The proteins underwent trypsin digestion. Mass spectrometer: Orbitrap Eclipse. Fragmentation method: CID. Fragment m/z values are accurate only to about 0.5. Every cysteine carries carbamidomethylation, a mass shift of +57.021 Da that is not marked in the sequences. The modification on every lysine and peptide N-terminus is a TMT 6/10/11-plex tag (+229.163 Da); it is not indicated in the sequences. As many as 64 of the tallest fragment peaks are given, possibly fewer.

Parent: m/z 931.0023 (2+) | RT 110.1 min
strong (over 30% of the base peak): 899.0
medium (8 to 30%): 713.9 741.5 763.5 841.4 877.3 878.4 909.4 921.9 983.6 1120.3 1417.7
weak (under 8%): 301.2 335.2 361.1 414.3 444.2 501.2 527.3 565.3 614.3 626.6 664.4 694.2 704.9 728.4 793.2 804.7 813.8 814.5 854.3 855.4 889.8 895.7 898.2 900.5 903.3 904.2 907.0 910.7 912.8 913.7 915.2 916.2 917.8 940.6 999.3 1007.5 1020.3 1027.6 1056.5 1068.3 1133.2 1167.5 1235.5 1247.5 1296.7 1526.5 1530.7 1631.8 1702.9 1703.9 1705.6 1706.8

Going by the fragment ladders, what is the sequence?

The neutral mass calculated from the precursor m/z 931.0023 and charge 2+ is 1859.990 Da.

With water plus a proton (19.018) as the starting point, the y ladder from the C-terminus reads:
y2 335.2: +316.2 = maybe C(+57.02) + R; order not shown
y4 565.3: +230.1 = maybe D + D, or E + T, or M + V; order not shown
y5 694.2: +128.9 = E
y6 793.2: +99.0 = V
y8 1020.3: +227.1 = maybe A + R, or L/I + N, or Q + V; order not shown
y10 1247.5: +227.2 = maybe A + R, or L/I + N, or Q + V; order not shown
y12 1417.7: +170.2 = maybe A + V, or G + L/I; order not shown
y13 1530.7: +113.0 = L/I
Taking the last y ion from MH+ leaves 330.3 = T with the terminal +229.16

b-ion ladder, read starting at the N-terminus, from a single proton (1.007):
b2 444.2: +443.2 = maybe D + V, or L/I + T, after taking off the terminal +229.16; order not shown
b3 501.2: +57.0 = G
b4 614.3: +113.1 = L/I
b5 728.4: +114.1 = N
b6 841.4: +113.0 = L/I
b7 940.6: +99.2 = V
b9 1167.5: +226.9 = maybe A + R, or L/I + N, or Q + V; order not shown
b10 1296.7: +129.2 = E

Between the cleavages of b 940.6 and y 793.2, by the precursor mass: 128.2 = Q

Putting the steps together: TLGLNLVQVE[230.1][316.2]. This is not a full sequence. I and L are not distinguished.

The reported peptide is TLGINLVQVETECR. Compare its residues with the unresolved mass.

TE weighs 230.090, for the gap of 230.1.
C[Carbamidomethyl]R weighs 316.132, for the gap of 316.2.
Its calculated mass is 1859.998 Da, and the precursor gives 1859.990.

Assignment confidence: near certain, 99%
Assignments:
335.2  y2
565.3  y4
694.2  y5
793.2  y6
1020.3  y8
1247.5  y10
1417.7  y12
1530.7  y13
444.2  b2
501.2  b3
614.3  b4
728.4  b5
841.4  b6
940.6  b7
1167.5  b9
1296.7  b10
903.3  y7-H2O
904.2  y7-NH3
921.9  prec-H2O^2